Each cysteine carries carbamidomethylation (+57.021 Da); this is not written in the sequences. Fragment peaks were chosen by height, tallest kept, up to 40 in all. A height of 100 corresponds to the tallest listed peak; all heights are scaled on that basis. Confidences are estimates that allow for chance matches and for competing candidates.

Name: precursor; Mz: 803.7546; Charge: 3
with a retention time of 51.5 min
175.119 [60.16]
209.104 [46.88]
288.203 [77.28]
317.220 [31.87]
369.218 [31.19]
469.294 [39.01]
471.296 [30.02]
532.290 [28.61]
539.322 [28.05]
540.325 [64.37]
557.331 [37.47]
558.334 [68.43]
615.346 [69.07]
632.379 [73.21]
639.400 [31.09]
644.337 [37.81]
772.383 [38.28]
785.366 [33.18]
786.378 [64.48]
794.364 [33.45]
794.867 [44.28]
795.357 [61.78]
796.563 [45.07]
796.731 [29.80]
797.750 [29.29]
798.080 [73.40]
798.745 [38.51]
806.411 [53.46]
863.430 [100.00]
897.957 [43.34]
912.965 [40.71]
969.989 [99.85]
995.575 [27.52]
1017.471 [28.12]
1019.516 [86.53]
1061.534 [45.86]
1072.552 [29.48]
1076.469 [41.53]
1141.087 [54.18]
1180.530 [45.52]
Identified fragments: 175.119 -> y1 +R; 288.203 -> y2 +I; 615.346 -> y5 +TPE; 806.411 -> y14^2; 863.430 -> y15^2 +N; 912.965 -> y16^2 +V; 969.989 -> y17^2 +N; 1019.516 -> y18^2 +V; 1141.087 -> y21^2 +GSV; 471.296 -> b5; 897.957 -> b17^2; 1061.534 -> b20^2 +TPE; 797.750 -> p-H2O^3; 798.080 -> p-NH3^3
Match: KGSVVNVNPTNTRPQSDTPEIR (0.90)
Molecular formula: C100H169N33O36
Monoisotopic mass: 2408.2408 Da
Error: +0.5 ppm
Explained intensity: 44%
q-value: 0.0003
Protein match: Mitogen-activated protein kinase kinase kinase kinase 4 (MAP4K4, O95819)
Location: 898-919
Taxon: Homo sapiens
Order not fixed by the main ion series: G2-V4, P9-D17, T18-E20

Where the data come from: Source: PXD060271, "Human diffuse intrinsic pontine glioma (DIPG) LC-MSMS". The sample was taken from Homo sapiens. Experimental condition: material: cells; extract: anti-Flag immunoprecipitation. Cleaved with trypsin. These are HCD spectra acquired on Q Exactive HF.